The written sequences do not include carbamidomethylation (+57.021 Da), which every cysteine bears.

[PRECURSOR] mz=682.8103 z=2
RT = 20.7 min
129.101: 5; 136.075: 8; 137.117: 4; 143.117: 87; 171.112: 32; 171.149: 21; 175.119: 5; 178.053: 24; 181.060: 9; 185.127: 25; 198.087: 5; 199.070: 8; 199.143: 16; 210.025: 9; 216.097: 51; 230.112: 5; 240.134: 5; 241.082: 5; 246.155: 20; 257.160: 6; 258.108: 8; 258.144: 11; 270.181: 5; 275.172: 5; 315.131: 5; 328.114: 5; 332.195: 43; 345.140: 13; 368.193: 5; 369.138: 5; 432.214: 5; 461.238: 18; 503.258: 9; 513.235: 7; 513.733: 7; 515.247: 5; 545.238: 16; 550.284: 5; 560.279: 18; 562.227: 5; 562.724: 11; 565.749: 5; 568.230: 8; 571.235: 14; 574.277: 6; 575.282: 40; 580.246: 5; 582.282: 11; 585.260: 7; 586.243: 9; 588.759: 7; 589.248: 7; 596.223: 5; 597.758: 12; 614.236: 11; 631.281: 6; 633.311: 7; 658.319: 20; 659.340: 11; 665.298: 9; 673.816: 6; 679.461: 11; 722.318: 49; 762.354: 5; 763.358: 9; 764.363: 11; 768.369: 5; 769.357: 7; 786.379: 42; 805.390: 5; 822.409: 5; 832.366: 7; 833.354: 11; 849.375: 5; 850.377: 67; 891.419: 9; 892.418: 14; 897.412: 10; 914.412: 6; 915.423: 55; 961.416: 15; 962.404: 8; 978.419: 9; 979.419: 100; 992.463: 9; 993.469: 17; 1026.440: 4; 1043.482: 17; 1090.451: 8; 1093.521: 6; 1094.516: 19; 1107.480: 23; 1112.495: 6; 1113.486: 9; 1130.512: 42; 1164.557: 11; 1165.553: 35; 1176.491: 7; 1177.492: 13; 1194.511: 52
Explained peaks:
y1 185.127
y2 332.195
y3 461.238
y4 575.282
y5 722.318
y6 850.377
y7 979.419
y8 1107.480
y9 1194.511
y9++ 597.758
b2 171.112
b3 258.144
b5 515.247
y5-CH4SO 658.319
y6-CH4SO 786.379
y6-H2O 832.366
y6-NH3 833.354
y7-CH4SO 915.423
y7-H2O 961.416
y8-CH4SO 1043.482
y8-NH3 1090.451
y8-H2O++ 545.238
y9-CH4SO 1130.512
y9-H2O 1176.491
y9-NH3 1177.492
y9-H2O++ 588.759
y9-NH3++ 589.248
b3-H2O 240.134
b4-H2O 368.193
a2 143.117
int SQ-H2O 198.087
int SQ 216.097
int QE-CO 230.112
int QE 258.108
int SQE 345.140
Match: GISQEQM[+15.9949]NEFR[+10.0083]
Match confidence: secure
Monoisotopic mass: 1363.6066 Da
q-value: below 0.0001
Protein: Alpha-actinin-1 (ACTN1, P12814)
Location: 742-752
Protein's organism: Homo sapiens
Measured neutral mass: 1363.606 Da
Order not shown by the fragments: G1-I2

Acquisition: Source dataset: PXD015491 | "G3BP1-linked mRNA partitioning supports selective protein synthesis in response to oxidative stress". Sampled organism(s): Homo sapiens. The sample: strain: PC-3; material: cells; extract: streptavidin pull-down of APEX-biotinylated proteins; silac mix: light empty-vector APEX control and heavy APEX-G3BP1. Cleavage enzyme: trypsin. Fragmentation was carried out by HCD, with Orbitrap Fusion Lumos as the instrument.